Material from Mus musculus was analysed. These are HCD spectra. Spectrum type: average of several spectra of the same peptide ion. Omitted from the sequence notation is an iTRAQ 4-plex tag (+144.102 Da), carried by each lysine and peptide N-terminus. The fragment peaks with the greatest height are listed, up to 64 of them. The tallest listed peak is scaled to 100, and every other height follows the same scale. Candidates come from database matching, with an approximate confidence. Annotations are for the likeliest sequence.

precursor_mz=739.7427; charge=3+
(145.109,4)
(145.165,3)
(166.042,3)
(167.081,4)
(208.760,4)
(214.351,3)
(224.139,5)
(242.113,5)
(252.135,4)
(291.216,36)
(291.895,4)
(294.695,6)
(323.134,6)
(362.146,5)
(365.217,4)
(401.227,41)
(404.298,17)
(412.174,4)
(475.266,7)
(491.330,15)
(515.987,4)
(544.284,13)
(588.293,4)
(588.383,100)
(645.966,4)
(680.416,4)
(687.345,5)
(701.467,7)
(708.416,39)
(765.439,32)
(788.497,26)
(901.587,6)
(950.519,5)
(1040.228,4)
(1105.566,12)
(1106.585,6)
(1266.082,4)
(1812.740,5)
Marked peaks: 145.109: cleaved tag | 242.113: int GPS | 291.216: y1 | 294.695: y4(2+) | 365.217: int PPLG | 401.227: b2 | 404.298: y2 | 491.330: y3 | 588.383: y4 | 680.416: a5 | 701.467: y5 | 708.416: b5 | 765.439: b6 | 788.497: y6 | 901.587: y7 | 1105.566: b10-H3PO4 | 1106.585: b10-H3PO4+i
First choice: QQPPLGPSSS(ph)LLSLPSLK 0.45 / QQPPLGPSS(ph)SLLSLPSLK 0.40 / QQPPLGPS(ph)SSLLSLPSLK 0.10
Positional isomers that this scan does not fully resolve.
Protein: TBC1 domain family member 10B (Tbc1d10b, Q8BHL3)
Residues: 635-652
Taxon: Mus musculus